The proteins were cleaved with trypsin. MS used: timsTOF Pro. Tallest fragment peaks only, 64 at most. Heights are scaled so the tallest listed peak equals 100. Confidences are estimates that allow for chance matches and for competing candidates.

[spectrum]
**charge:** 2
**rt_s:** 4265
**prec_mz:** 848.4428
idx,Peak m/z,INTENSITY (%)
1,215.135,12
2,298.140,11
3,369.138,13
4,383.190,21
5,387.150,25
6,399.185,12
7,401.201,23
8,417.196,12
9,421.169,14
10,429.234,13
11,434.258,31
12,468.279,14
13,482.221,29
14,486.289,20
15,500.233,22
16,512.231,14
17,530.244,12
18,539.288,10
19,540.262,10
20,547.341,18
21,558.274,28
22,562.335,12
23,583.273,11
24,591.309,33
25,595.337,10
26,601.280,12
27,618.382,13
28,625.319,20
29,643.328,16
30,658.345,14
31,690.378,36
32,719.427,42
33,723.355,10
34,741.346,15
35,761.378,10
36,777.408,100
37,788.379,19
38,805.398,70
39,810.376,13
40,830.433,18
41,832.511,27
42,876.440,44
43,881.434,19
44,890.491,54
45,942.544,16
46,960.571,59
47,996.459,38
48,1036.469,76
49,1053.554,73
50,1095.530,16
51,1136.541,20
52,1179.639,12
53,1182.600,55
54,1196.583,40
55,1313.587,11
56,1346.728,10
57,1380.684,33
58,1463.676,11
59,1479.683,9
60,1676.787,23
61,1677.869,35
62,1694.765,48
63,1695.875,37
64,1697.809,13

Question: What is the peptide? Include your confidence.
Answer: LEGTLEYISVESSIR (0.99)

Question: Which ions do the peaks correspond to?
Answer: 215.14 a2, 383.19 b4-18, 401.20 b4, 417.20 int ESSI, 591.31 y5, 625.32 b6-18, 643.33 b6, 690.38 y6, 777.41 y7, 788.38 b7-18, 890.49 y8, 1053.55 y9, 1182.60 y10, 1695.88 p
Likely co-fragmented peptide: TLVDEVC(+57.02)ADESVLSR, charge 2, m/z 846.91; its peaks: 429.23 b4, 558.27 b5, 805.40 y7, 876.44 y8, 1036.47 y9